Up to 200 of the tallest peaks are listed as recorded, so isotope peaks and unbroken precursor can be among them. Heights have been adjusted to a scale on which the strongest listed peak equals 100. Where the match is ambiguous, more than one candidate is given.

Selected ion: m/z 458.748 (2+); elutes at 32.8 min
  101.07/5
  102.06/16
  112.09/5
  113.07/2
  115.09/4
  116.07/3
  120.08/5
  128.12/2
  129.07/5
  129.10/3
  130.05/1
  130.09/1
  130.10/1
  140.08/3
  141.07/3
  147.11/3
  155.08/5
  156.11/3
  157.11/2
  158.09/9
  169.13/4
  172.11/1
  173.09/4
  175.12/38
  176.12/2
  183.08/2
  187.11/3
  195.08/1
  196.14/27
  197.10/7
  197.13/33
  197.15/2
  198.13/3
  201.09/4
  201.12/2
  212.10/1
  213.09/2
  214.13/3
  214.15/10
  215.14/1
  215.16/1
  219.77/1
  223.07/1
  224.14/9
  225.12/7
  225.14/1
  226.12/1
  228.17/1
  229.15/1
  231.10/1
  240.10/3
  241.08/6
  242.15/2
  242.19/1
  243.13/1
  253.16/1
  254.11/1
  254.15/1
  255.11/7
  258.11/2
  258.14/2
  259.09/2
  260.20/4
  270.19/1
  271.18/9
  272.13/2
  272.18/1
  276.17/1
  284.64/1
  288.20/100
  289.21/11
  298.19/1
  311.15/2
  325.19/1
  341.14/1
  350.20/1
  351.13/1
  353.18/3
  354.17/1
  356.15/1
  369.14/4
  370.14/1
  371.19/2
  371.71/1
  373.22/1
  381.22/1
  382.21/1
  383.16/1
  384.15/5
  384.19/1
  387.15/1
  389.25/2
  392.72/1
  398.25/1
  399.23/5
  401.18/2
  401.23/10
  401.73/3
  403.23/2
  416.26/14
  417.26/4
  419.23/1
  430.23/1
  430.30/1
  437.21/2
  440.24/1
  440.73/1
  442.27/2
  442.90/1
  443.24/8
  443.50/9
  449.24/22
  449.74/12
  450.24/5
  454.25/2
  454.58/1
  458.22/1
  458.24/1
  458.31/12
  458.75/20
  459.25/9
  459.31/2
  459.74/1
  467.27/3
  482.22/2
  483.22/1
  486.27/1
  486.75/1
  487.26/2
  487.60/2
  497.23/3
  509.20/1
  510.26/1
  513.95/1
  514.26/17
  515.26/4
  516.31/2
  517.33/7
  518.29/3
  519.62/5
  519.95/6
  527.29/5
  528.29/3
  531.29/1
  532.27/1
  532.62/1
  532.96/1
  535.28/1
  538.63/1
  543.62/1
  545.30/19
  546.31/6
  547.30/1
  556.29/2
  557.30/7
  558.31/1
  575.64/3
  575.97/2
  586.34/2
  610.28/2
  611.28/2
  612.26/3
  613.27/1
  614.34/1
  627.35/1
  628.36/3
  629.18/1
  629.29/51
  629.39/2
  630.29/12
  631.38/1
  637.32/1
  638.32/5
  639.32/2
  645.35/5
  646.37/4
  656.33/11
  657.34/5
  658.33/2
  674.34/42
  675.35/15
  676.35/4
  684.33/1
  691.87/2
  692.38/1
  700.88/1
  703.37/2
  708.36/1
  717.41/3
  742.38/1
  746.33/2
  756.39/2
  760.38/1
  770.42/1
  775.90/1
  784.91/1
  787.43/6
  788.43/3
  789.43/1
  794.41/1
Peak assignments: 175.12 [y1]; 288.20 [y2]; 416.26 [y3]; 545.30 [y4]; 674.34 [y5]; 787.43 [y6]; 242.15 [b2]; 371.19 [b3]; 157.11 [y1-H2O]; 158.09 [y1-NH3]; 270.19 [y2-H2O]; 271.18 [y2-NH3]; 398.25 [y3-H2O]; 399.23 [y3-NH3]; 527.29 [y4-H2O]; 656.33 [y5-H2O]; 224.14 [b2-H2O]; 225.12 [b2-NH3]; 353.18 [b3-H2O]; 354.17 [b3-NH3]; 482.22 [b4-H2O]; 610.28 [b5-H2O]; 101.07 [a1]; 214.15 [a2]; 449.24 [precursor-H2O++]; 215.14 [LE-CO internal]; 231.10 [EE-CO internal]; 240.10 [EQ-H2O internal]; 241.08 [EE-H2O internal]; 243.13 [LE internal]; 258.11 [EQ internal]; 259.09 [EE internal]; 369.14 [EEQ-H2O internal]; 387.15 [EEQ internal]; 102.06 [imm E]; 112.09 [imm R-NH3]; 176.12 [y1 13C]; 215.16 [a2 13C]; 225.14 [b2-H2O 13C]; 272.18 [y2-NH3 13C]; 289.21 [y2 13C]; 417.26 [y3 13C]; 449.74 [precursor-H2O++ 13C]; 546.31 [y4 13C]; 611.28 [b5-H2O 13C]; 657.34 [y5-H2O 13C]; 675.35 [y5 13C]; 676.35 [y5 13C2]; 788.43 [y6 13C]; 789.43 [y6 13C2]
Rank 1: QLEEQLR picked at isotope +1
Confidence in the match: highly likely, 90%
Could also be: ELDRDLR (less likely, 5%)
Bonds covered: 6 of 6
Precursor neutral mass: 915.481 Da (M+1 peak)

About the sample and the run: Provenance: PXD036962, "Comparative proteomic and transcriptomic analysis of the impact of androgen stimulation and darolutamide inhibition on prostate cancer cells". Material from Homo sapiens was analysed. Androgen-sensitive VCaP prostate cancer cells were stimulated with the synthetic androgen R1881 and treated with the AR antagonist darolutamide, and profiled by label-free proteomics at two time points. The study compares protein responses with transcript responses to androgen stimulation and AR inhibition. Sample details: strain: VCaP; material: prostate cancer cell line. Digestion enzyme: trypsin. Setup: Q Exactive Plus, HCD.